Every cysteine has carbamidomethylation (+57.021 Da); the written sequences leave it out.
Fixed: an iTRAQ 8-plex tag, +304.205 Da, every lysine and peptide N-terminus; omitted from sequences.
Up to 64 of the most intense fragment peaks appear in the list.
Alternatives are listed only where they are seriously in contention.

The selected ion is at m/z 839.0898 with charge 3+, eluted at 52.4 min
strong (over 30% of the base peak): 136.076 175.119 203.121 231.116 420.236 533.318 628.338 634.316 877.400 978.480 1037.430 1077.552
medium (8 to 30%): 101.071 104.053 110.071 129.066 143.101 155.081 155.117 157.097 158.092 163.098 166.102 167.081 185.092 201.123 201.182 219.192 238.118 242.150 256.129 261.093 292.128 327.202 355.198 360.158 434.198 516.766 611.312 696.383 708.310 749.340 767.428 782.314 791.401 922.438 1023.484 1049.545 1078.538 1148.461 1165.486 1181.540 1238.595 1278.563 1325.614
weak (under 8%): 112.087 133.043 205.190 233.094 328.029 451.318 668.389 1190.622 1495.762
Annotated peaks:
m/z 104.05: imm. M
m/z 112.09: imm. R-NH3
m/z 136.08: imm. Y
m/z 155.08: internal PG
m/z 158.09: y1-NH3
m/z 175.12: y1
m/z 201.12: internal LS
m/z 233.09: internal TM
m/z 242.15: internal GIA
m/z 327.20: internal NVL
m/z 420.24: b1
m/z 533.32: b2
m/z 611.31: y6-NH3
m/z 628.34: y6
m/z 668.39: a3
m/z 696.38: b3
m/z 767.43: b4
m/z 791.40: y7
m/z 922.44: y8
m/z 978.48: b6
m/z 1023.48: y9
m/z 1049.55: a7
m/z 1077.55: b7
m/z 1181.54: y11
m/z 1190.62: b8
m/z 1238.60: y12
m/z 1325.61: y13
Interpretation: DLYAN(-nh3)NVLSGGTTMYPGIADR - very low; or DLYANN(-nh3)VLSGGTTMYPGIADR - very low
Positional isomers that this scan does not fully resolve.
Measured neutral mass: 2514.248 Da

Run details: Enzymatic digestion was performed using trypsin. The mass spectrometer used for acquisition was Q Exactive.